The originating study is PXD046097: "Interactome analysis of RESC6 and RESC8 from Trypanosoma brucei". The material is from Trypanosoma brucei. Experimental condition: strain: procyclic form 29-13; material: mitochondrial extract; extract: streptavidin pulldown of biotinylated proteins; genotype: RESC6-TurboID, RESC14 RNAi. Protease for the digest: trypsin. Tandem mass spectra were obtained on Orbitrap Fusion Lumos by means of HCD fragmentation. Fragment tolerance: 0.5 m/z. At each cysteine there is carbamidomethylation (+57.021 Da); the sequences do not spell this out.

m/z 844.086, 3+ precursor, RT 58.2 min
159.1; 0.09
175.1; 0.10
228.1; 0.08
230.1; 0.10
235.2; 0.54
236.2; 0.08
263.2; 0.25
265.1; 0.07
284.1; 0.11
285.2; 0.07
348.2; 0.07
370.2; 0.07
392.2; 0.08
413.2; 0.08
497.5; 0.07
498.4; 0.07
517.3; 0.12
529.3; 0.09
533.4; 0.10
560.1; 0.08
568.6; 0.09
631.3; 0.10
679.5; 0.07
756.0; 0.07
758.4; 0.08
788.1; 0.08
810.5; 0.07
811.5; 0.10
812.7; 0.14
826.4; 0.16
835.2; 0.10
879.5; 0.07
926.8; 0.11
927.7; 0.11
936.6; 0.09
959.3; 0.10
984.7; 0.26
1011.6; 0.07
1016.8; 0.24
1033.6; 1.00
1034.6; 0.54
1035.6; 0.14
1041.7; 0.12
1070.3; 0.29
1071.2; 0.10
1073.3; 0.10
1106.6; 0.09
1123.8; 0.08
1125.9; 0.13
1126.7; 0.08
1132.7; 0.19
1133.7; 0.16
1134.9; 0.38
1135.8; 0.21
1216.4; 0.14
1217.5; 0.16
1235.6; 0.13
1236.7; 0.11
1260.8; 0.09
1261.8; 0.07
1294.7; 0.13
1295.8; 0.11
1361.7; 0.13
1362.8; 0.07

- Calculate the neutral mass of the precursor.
  The neutral mass is 2529.236 Da, from (m/z − 1.00728) × 3.

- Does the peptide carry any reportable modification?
  None to report.

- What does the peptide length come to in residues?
  Peptide length = 22 residues.

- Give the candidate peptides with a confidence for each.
  VYEGDDVDEFTKVPGSIYLVER
Estimated probability: 99%

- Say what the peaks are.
  * 175.1 = y1
* 679.5 = y5
* 879.5 = y7
* 936.6 = y8
* 1033.6 = y9
* 517.3 = y9^2
* 1132.7 = y10
* 1260.8 = y11
* 631.3 = y11^2
* 1361.7 = y12
* 1041.7 = y18^2
* 1070.3 = y19^2
* 1134.9 = y20^2
* 1216.4 = y21^2
* 263.2 = b2
* 392.2 = b3
* 826.4 = b15^2
* 810.5 = y14-H2O^2
* 235.2 = a2
* 926.8 = y16^2 or b17^2
* 1034.6 = y9 13C
* 1133.7 = y10 13C
* 1261.8 = y11 13C
* 1362.8 = y12 13C

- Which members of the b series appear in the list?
  b2, b3 and b15.

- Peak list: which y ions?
  y1, y5, y7, y8, y9, y10, y11, y12, y18, y19, y20 and y21.

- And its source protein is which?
  Uncharacterized protein (Tb07.27M11.920, Q57WP3), residues 1287 to 1308.